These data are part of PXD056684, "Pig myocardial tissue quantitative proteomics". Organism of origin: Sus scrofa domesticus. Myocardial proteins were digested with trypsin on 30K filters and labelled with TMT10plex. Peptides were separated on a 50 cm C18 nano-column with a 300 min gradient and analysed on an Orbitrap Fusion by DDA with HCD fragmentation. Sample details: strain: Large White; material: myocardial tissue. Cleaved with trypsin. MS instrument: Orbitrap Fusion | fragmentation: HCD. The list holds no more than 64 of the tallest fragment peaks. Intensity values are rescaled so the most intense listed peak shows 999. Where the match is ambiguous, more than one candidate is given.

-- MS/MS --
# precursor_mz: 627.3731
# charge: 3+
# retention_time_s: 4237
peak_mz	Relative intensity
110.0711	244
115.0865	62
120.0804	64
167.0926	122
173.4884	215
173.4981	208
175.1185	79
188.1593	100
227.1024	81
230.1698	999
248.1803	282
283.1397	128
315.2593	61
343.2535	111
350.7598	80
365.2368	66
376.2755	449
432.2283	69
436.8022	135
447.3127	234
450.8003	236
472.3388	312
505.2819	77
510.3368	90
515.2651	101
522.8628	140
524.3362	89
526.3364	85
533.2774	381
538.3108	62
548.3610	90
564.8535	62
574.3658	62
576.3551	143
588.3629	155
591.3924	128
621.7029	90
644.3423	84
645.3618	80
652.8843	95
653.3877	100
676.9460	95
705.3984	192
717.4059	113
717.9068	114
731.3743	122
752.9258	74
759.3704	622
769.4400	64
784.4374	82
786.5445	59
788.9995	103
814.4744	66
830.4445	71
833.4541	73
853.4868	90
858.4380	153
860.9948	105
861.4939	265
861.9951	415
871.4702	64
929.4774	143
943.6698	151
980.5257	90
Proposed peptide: (+229.16)-LK(+229.16)AEFQEEAK(+229.16) [99%]
Modifications: a TMT 6/10/11-plex tag on the N-terminus, a TMT 6/10/11-plex tag on K2 and a TMT 6/10/11-plex tag on K10
Formula: C77[13C]12H145N16[15N]3O24
Theoretical neutral mass: 1879.1023 Da
Bond coverage: 8 of 9
Precursor neutral mass: 1879.097 Da
Order taken from the database: A3-E4
Peak identities:
  376.2755 y(1)
  447.3127 y(2)
  576.3551 y(3)
  705.3984 y(4)
  833.4541 y(5)
  980.5257 y(6)
  769.4400 y(9)^2
  343.2535 b(1)
  350.7598 b(2)^2
  450.8003 b(4)^2
  524.3362 b(5)^2
  588.3629 b(6)^2
  652.8843 b(7)^2
  717.4059 b(8)^2
  752.9258 b(9)^2
  315.2593 a(1)
  621.7029 prec-NH3^3
  120.0804 imm F
  230.1698 intact tag
  653.3877 b(7)^2 iso1
  717.9068 b(8)^2 iso1
Probably mixed in: (+229.16)-DSTPEVAPQGLHTPLK(+229.16)K(+229.16)/4 at m/z 627.12, with b(2) 432.2283, b(3) 533.2774, b(5) 759.3704, b(6) 858.4380, b(7) 929.4774, y(4) 943.6698